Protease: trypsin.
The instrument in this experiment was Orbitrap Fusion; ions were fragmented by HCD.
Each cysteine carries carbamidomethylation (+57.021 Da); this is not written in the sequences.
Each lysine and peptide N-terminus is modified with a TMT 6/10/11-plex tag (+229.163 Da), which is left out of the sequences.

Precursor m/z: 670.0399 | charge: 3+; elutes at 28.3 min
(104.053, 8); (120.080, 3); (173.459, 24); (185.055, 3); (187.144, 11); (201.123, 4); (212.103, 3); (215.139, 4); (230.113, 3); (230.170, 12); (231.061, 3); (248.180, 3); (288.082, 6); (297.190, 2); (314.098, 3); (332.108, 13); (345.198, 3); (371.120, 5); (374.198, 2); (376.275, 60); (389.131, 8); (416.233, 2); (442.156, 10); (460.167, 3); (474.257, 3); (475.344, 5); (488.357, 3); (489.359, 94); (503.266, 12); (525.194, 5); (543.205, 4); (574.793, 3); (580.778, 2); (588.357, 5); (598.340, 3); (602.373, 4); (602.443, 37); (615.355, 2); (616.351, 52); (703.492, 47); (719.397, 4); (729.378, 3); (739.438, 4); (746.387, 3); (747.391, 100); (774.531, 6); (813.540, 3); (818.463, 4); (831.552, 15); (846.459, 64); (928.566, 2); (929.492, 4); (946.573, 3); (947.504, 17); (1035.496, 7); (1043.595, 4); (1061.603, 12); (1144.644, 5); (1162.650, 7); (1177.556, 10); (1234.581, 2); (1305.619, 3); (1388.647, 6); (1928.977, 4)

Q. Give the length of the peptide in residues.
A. Length: 15 residues.

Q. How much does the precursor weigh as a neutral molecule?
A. 2007.098 Da, where the mass equals 3 times (m/z − 1.00728).

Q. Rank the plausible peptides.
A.
#1 DASLMVTN(+0.98)DGATILK	99%

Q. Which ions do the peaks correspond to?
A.
* 376.275 = y1
* 489.359 = y2
* 602.443 = y3
* 703.492 = y4
* 774.531 = y5
* 831.552 = y6
* 946.573 = y7
* 1061.603 = y8
* 1162.650 = y9
* 345.198 = b1
* 416.233 = b2
* 503.266 = b3
* 616.351 = b4
* 747.391 = b5
* 846.459 = b6
* 947.504 = b7
* 1177.556 = b9
* 1234.581 = b10
* 1305.619 = b11
* 813.540 = y6-H2O
* 928.566 = y7-H2O
* 1043.595 = y8-H2O
* 1144.644 = y9-H2O
* 598.340 = b4-H2O
* 729.378 = b5-H2O
* 929.492 = b7-H2O
* 1388.647 = b12-H2O
* 588.357 = a4
* 719.397 = a5
* 818.463 = a6
* 187.144 = internal TI-CO
* 201.123 = internal SL
* 212.103 = internal GAT-H2O
* 215.139 = internal TI
* 230.113 = internal GAT
* 231.061 = internal N(+0.98)D
* 288.082 = internal N(+0.98)DG
* 314.098 = internal TN(+0.98)D-H2O
* 332.108 = internal TN(+0.98)D
* 389.131 = internal TN(+0.98)DG
* 104.053 = imm(M)
* 230.170 = whole tag

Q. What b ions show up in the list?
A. b1, b2, b3, b4, b5, b6, b7, b9, b10 and b11.

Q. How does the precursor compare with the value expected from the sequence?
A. The computed m/z is 670.0394; the error is therefore +0.7 ppm.